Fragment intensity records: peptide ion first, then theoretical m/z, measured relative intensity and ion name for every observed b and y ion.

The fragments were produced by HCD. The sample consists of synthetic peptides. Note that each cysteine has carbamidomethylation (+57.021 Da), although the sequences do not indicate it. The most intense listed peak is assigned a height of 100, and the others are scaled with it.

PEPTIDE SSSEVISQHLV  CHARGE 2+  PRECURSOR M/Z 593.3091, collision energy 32
1. 118.086 | 14 [y1]
2. 175.071 | 32 [b2]
3. 231.170 | 7 [y2]
4. 262.103 | 7 [b3]
5. 368.229 | 64 [y3]
6. 391.146 | 45 [b4]
7. 490.214 | 31 [b5]
8. 583.320 | 88 [y5]
9. 696.404 | 100 [y6]
10. 795.472 | 60 [y7]
11. 924.515 | 9 [y8]
12. 1011.547 | 26 [y9]

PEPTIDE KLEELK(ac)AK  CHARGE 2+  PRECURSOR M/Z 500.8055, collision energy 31
1. 147.113 | 14 [y1]
2. 218.150 | 14 [y2]
3. 242.186 | 11 [b2]
4. 371.229 | 4 [b3]
5. 388.255 | 19 [y3]
6. 392.234 | 1 [b6 2+]
7. 500.271 | 4 [b4]
8. 613.356 | 6 [b5]
9. 630.382 | 33 [y5]
10. 759.425 | 100 [y6]
11. 783.461 | 7 [b6]
12. 854.498 | 10 [b7]
13. 872.509 | 86 [y7]

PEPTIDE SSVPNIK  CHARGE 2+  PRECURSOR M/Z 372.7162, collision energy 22
1. 147.113 | 2 [y1]
2. 175.071 | 20 [b2]
3. 236.150 | 2 [y4 2+]
4. 260.197 | 3 [y2]
5. 274.140 | 2 [b3]
6. 285.684 | 8 [y5 2+]
7. 374.240 | 2 [y3]
8. 471.293 | 100 [y4]
9. 570.361 | 38 [y5]
10. 657.393 | 11 [y6]

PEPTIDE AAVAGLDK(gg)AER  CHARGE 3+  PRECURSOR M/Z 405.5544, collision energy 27
1. 143.081 | 44 [b2]
2. 175.119 | 18 [y1]
3. 242.150 | 29 [b3]
4. 304.162 | 19 [y2]
5. 309.172 | 6 [y4 2+]
6. 313.187 | 5 [b4]
7. 366.685 | 17 [y5 2+]
8. 370.208 | 2 [b5]
9. 375.199 | 45 [y3]
10. 423.227 | 41 [y6 2+]
11. 451.738 | 56 [y7 2+]
12. 456.251 | 3 [b9 2+]
13. 487.257 | 100 [y8 2+]
14. 536.791 | 26 [y9 2+]
15. 572.309 | 5 [y10 2+]
16. 617.337 | 34 [y4]
17. 732.363 | 82 [y5]
18. 845.448 | 16 [y6]
19. 902.469 | 63 [y7]
20. 973.506 | 35 [y8]

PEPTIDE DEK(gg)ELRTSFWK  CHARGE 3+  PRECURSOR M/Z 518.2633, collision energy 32
1. 147.113 | 47 [y1]
2. 245.077 | 25 [b2]
3. 333.192 | 28 [y2]
4. 412.724 | 16 [y6 2+]
5. 443.225 | 5 [b6 2+]
6. 469.266 | 71 [y7 2+]
7. 533.788 | 100 [y8 2+]
8. 537.265 | 1 [b8 2+]
9. 567.293 | 5 [y4]
10. 616.257 | 1 [b4]
11. 654.857 | 80 [y9 2+]
12. 668.340 | 13 [y5]
13. 719.378 | 12 [y10 2+]
14. 824.441 | 2 [y6]
15. 885.442 | 1 [b6]
16. 937.525 | 6 [y7]
17. 1066.568 | 5 [y8]
18. 1073.522 | 2 [b8]
19. 1220.591 | 5 [b9]

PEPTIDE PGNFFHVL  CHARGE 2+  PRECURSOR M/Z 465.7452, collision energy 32
1. 132.102 | 15 [y1]
2. 155.081 | 29 [b2]
3. 231.170 | 18 [y2]
4. 269.124 | 31 [b3]
5. 350.664 | 100 [b6 2+]
6. 368.229 | 32 [y3]
7. 400.198 | 8 [b7 2+]
8. 416.193 | 24 [b4]
9. 515.298 | 9 [y4]
10. 563.261 | 43 [b5]
11. 662.366 | 4 [y5]
12. 700.320 | 47 [b6]
13. 776.409 | 6 [y6]
14. 833.430 | 29 [y7]

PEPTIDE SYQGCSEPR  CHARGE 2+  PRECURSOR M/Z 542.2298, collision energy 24
1. 251.103 | 35 [b2]
2. 272.172 | 28 [y2]
3. 379.161 | 18 [b3]
4. 401.214 | 7 [y3]
5. 417.182 | 69 [y7 2+]
6. 436.183 | 5 [b4]
7. 488.246 | 18 [y4]
8. 498.714 | 10 [y8 2+]
9. 596.213 | 3 [b5]
10. 648.277 | 14 [y5]
11. 705.298 | 100 [y6]
12. 812.288 | 3 [b7]
13. 833.357 | 58 [y7]

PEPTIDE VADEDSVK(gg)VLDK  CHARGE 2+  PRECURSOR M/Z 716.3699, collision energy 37
1. 147.113 | 56 [y1]
2. 171.113 | 60 [b2]
3. 262.140 | 74 [y2]
4. 286.140 | 42 [b3]
5. 375.224 | 67 [y3]
6. 474.292 | 73 [y4]
7. 617.241 | 10 [b6]
8. 716.430 | 100 [y5]
9. 815.499 | 18 [y6]
10. 902.531 | 43 [y7]
11. 958.448 | 7 [b8]
12. 1017.557 | 55 [y8]
13. 1146.600 | 17 [y9]
14. 1261.627 | 25 [y10]
15. 1332.664 | 10 [y11]

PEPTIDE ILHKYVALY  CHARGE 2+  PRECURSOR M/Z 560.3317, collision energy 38
1. 182.081 | 100 [y1]
2. 227.175 | 18 [b2]
3. 295.165 | 36 [y2]
4. 364.234 | 84 [b3]
5. 377.734 | 8 [b6 2+]
6. 413.253 | 11 [b7 2+]
7. 447.248 | 11 [y7 2+]
8. 492.329 | 28 [b4]
9. 655.393 | 42 [b5]
10. 754.461 | 26 [b6]
11. 756.429 | 6 [y6]
12. 825.498 | 49 [b7]
13. 893.488 | 7 [y7]
14. 938.582 | 5 [b8]